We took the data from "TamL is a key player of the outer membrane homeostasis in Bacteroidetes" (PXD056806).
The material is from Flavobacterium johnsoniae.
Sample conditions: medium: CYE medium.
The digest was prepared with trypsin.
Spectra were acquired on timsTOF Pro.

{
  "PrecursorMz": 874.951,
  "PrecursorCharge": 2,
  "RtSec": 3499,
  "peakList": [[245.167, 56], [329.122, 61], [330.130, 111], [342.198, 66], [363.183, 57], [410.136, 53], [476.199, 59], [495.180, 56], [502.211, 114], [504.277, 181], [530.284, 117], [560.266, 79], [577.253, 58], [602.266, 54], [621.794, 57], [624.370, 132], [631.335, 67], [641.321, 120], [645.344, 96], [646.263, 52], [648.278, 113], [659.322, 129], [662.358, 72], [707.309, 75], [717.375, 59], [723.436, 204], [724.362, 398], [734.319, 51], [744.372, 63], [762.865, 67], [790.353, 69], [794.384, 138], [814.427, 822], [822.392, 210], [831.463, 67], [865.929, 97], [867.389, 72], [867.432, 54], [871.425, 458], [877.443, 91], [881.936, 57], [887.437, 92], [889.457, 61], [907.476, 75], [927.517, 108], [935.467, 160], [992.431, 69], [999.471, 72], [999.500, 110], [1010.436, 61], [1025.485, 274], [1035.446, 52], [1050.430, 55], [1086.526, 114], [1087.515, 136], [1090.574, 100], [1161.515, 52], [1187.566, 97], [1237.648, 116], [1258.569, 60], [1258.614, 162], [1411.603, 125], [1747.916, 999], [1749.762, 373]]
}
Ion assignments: y(7) 717.375; y(8) 814.427; y(9) 927.517; y(10) 1090.574; b(3) 342.198; b(5) 530.284; b(6) 659.322; b(7) 822.392; b(8) 935.467; a(7) 794.384; a(8) 907.476
Likeliest peptide: VLETSEYIPVGDTTPK
Confidence in the match: strong
Elemental formula: C78H125N17O28; Calculated monoisotopic mass: 1747.8880 Da; Share of listed intensity explained: 23%; Backbone bonds with an ion: 6 of 15; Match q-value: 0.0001; From protein: Sigma-54-dependent Fis family transcriptional regulator (BKM63_11045, A0A1J7BU88); Protein positions: 258-273; Taxon: Flavobacterium johnsoniae; Order not fixed by the main ion series: V1-E3, T4-S5, V10-K16